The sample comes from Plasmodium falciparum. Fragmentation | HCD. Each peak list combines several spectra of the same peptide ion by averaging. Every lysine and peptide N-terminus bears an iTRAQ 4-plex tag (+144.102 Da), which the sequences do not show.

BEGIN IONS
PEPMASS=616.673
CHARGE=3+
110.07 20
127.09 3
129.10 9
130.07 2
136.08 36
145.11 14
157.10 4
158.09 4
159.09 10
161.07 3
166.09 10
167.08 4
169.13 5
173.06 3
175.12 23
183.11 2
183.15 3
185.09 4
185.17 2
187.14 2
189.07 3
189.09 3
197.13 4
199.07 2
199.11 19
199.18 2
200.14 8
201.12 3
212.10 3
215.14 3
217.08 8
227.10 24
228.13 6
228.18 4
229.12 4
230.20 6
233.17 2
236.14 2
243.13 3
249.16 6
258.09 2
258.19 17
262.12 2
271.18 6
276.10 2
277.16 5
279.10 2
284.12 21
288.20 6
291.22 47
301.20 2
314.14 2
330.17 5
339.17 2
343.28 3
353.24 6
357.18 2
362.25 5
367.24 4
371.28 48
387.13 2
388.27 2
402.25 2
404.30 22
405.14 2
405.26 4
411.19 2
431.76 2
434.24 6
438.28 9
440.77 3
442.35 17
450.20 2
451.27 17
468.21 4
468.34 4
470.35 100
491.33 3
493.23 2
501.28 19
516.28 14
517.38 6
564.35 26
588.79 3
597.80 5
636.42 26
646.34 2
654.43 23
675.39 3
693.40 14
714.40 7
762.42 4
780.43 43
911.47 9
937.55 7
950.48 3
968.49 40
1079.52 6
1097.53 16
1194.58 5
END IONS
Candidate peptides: {"LLVPSPEGMSEIYLR": "99%"}
Chemical formula: C81[13C]3H138N19[15N]O24S | Theoretical neutral mass: 1846.9985 Da | Cleavages seen: 13 of 14 | Order taken from the database: P4-S5
Assigned peaks:
175.12	y1+
288.20	y2+
451.27	y3+
564.35	y4+
693.40	y5+
780.43	y6+
911.47	y7+
968.49	y8+
1097.53	y9+
1194.58	y10+
597.80	y10++
258.19	b1+
371.28	b2+
470.35	b3+
654.43	b5+
937.55	b8+
158.09	y1-NH3+
271.18	y2-NH3+
434.24	y3-NH3+
675.39	y5-H2O+
762.42	y6-H2O+
950.48	y8-H2O+
1079.52	y9-H2O+
588.79	y10-H2O++
636.42	b5-H2O+
230.20	a1+
343.28	a2+
442.35	a3+
157.10	internal-PS-CO
161.07	internal-GM-CO
167.08	internal-PS-H2O
169.13	internal-VP-CO
185.09	internal-PS
189.07	internal-GM
189.09	internal-SE-CO
197.13	internal-VP
199.07	internal-SE-H2O
199.11	internal-PE-CO
215.14	internal-EI-CO
217.08	internal-SE
227.10	internal-PE
243.13	internal-EI
249.16	internal-IY-CO
258.09	internal-GMS-H2O
276.10	internal-GMS
277.16	internal-IY
284.12	internal-PEG
314.14	internal-SPE
330.17	internal-SEI
405.14	internal-EGMS
411.19	internal-PSPE
468.21	internal-PSPEG
493.23	internal-SEIY
136.08	Imm-Y
145.11	cleaved tag